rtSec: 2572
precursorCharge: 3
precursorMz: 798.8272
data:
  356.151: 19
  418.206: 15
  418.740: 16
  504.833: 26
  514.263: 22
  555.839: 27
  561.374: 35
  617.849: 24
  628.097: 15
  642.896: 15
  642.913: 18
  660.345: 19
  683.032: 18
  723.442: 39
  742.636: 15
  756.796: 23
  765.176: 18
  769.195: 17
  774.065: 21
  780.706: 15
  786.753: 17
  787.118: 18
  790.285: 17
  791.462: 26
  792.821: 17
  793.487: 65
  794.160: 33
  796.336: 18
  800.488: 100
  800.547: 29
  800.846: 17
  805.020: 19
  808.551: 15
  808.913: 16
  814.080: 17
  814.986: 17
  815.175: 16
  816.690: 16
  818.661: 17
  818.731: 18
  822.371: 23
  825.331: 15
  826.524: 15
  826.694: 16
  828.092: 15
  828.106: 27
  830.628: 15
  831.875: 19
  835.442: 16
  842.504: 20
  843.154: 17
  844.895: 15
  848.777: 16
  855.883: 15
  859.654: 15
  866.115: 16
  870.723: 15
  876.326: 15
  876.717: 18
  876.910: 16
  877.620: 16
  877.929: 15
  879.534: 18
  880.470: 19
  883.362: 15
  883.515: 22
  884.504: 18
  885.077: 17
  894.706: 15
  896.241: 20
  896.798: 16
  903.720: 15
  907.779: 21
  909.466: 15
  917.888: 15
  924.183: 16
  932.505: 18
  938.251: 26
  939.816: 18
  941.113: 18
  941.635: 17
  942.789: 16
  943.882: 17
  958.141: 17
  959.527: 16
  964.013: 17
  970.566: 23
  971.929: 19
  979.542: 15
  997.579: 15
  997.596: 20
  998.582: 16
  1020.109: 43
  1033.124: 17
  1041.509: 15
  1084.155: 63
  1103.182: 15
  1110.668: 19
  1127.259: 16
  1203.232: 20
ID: KVKVNVNLLIYLLNKKFYGK, 0.90
PTMs: none
Calculated monoisotopic mass: 2393.4563 Da
Precursor error: +1.5 ppm
Share of listed intensity explained: 18%
Bond coverage: 9 of 19
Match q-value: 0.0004
From protein: Ras GTPase-activating-like protein IQGAP2 (Iqgap2, Q3UQ44)
Location: 1556-1575
Protein's organism: Mus musculus
Precursor neutral mass: 2393.460 Da
Fragment assignments: {"1084.155": "y18++", "1020.109": "y17++", "561.374": "b10++", "555.839": "y9++", "504.833": "b9++", "970.566": "y16++", "514.263": "y4+", "1110.668": "y9+", "941.113": "b16++", "884.504": "y7+", "642.913": "b11++", "792.821": "p-H2O+++", "998.582": "y8+ 13C", "997.579": "y8+"}

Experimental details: The sample was obtained from Mus musculus. Conditions of this sample: material: liver; extract: endogenous peptide extract. These peptides were analyzed without prior protease digestion. Recorded on timsTOF HT.